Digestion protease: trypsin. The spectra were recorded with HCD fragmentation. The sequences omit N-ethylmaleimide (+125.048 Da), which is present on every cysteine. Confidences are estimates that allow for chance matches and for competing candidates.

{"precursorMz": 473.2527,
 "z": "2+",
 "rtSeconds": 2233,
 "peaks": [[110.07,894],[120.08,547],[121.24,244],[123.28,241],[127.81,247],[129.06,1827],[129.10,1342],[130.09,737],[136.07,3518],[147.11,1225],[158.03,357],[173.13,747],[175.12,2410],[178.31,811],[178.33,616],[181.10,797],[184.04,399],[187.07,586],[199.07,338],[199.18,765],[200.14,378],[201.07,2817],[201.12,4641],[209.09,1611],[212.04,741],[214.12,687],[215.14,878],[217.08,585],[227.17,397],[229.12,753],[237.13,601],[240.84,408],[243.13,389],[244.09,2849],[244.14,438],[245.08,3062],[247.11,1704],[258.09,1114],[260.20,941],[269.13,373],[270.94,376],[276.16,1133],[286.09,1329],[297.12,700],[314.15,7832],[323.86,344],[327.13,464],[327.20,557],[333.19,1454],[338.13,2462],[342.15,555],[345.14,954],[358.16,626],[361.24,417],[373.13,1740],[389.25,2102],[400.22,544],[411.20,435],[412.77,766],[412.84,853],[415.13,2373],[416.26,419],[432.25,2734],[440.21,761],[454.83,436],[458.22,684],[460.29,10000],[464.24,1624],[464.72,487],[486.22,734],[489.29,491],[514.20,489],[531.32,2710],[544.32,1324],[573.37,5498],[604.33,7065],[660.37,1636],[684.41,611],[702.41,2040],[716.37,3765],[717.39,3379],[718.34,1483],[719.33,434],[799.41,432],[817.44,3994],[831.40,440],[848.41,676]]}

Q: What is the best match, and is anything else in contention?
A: {"GADEIALTR": "99%"}

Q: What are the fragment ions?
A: 175.12 y1 +R, 276.16 y2 +T, 389.25 y3 +L, 460.29 y4 +A, 573.37 y5 +I, 702.41 y6 +E, 817.44 y7 +D, 129.06 b2 +GA, 244.09 b3 +D, 373.13 b4 +E, 486.22 b5 +I, 684.41 y6-H2O, 400.22 y7-H2O²⁺, 345.14 a4, 458.22 a5

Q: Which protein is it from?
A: RHTO0S21e00782g1_1 (RHTO0S_21e00782g, A0A061BHM2, Rhodotorula toruloides), residues 90 to 98 (shared; other genes: 1).

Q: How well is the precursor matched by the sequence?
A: The mass error is -2.0 ppm, as the calculated m/z is 473.2536.

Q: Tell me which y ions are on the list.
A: y1, y2, y3, y4, y5, y6 and y7.

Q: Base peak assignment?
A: m/z: 460.29 | Ion: y4 | Description: the last 4 residues (ALTR), charge 1+